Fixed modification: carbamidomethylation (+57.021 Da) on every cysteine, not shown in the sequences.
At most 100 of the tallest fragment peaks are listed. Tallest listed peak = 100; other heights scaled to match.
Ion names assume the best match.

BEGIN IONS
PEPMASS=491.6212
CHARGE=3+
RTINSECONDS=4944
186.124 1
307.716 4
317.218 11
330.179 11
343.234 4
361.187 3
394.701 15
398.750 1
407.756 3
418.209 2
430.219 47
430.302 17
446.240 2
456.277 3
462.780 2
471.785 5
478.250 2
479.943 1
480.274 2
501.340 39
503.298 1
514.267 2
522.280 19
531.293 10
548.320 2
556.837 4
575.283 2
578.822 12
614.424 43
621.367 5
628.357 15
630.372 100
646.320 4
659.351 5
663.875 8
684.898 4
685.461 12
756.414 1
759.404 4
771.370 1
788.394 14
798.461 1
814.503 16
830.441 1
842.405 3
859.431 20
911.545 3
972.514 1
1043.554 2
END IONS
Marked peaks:
mz,ion
317.22,y3
430.30,y4
501.34,y5
614.42,y6
307.72,y6 2+
685.46,y7
343.23,y7 2+
814.50,y8
407.76,y8 2+
471.79,y9 2+
556.84,y11 2+
630.37,y12 2+
361.19,b3
418.21,b4
531.29,b5
659.35,b6
788.39,b7
859.43,b8
972.51,b9
1043.55,b10
398.75,y8-H2O 2+
462.78,y9-H2O 2+
548.32,y11-NH3 2+
621.37,y12-H2O 2+
514.27,b5-NH3
771.37,b7-NH3
842.41,b8-NH3
186.12,a2
503.30,a5
446.24,int FGIQ
Call: NVFGIQEALALVAK, 99%
Modifications: none; Elemental formula: C68H113N17O19; Mass error: +1.3 ppm; Share of listed intensity explained: 68%; Cleavages seen: 10 of 13; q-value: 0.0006; Neutral mass: 1471.842 Da; Order not shown by the fragments: N1-V2, V12-K14

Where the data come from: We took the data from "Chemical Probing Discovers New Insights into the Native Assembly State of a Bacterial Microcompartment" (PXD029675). The sample is from Salmonella enterica subsp. enterica serovar Typhimurium str. LT2. Microcompartments cross-linked with DSSO (1 h, room temperature), quenched with DTT, S-Trap trypsin digestion; Orbitrap Fusion Lumos with ETD, MS2 or MS2-MS3 acquisition for cross-link identification. The protein sample was treated with trypsin for digestion. Instrument: Orbitrap Fusion Lumos; fragmentation: CID.